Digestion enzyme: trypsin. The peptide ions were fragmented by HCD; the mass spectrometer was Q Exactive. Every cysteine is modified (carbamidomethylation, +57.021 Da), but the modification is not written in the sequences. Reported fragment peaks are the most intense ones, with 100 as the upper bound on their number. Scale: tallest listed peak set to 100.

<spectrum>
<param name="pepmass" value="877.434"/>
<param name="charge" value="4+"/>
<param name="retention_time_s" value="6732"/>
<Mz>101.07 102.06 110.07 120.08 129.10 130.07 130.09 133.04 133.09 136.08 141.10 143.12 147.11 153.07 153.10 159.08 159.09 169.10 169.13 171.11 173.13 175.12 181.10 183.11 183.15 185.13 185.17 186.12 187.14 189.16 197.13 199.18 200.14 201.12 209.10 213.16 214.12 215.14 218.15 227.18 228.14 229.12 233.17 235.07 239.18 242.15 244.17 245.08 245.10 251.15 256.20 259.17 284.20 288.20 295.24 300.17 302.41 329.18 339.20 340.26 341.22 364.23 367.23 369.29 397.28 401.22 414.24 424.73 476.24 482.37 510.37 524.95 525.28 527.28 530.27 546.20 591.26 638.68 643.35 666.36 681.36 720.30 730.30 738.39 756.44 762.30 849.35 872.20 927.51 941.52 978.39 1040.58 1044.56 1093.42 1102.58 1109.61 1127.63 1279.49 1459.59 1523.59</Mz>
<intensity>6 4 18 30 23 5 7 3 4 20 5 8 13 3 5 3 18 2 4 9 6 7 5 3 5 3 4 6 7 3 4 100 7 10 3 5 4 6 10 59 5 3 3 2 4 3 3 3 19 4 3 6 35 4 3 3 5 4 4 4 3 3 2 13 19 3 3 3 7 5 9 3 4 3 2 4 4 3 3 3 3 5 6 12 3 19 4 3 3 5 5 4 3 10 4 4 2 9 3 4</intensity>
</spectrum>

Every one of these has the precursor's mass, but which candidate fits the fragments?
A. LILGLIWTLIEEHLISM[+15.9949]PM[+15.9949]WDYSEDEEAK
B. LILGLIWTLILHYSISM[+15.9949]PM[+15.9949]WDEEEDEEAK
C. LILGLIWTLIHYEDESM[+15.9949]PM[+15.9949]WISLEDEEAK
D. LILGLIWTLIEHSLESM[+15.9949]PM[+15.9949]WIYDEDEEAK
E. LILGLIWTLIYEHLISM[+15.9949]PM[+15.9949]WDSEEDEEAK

Which one? B, LILGLIWTLILHYSISM[+15.9949]PM[+15.9949]WDEEEDEEAK. b and y ions with a match: 9 for A, 15 for B, 9 for C, 9 for D and 10 for E.

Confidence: 0.99
Interpreted peaks: [(102.06, "immonium E"), (110.07, "immonium H"), (129.10, "y1-H2O"), (130.09, "y1-NH3"), (136.08, "immonium Y"), (143.12, "internal LG-CO"), (147.11, "y1"), (159.09, "immonium W"), (171.11, "internal LG"), (187.14, "internal TL-CO"), (197.13, "internal TL-H2O"), (199.18, "a2"), (200.14, "y2-H2O"), (201.12, "y2-NH3"), (215.14, "internal TL"), (218.15, "y2"), (227.18, "b2"), (235.07, "internal SM[+15.9949]"), (245.08, "internal DE"), (245.10, "internal M[+15.9949]P"), (251.15, "internal LH"), (284.20, "internal ILG"), (300.17, "internal IW"), (329.18, "y3-H2O"), (340.26, "b3"), (364.23, "internal ILH"), (369.29, "a4"), (397.28, "b4"), (401.22, "internal IWT"), (476.24, "y4"), (482.37, "a5"), (510.37, "b5"), (546.20, "internal PM[+15.9949]WD"), (591.26, "y5"), (720.30, "y6"), (730.30, "y12-CH4SO++"), (762.30, "y12++"), (849.35, "y7"), (978.39, "y8"), (1093.42, "y9"), (1279.49, "y10"), (1459.59, "y12-CH4SO"), (1523.59, "y12")]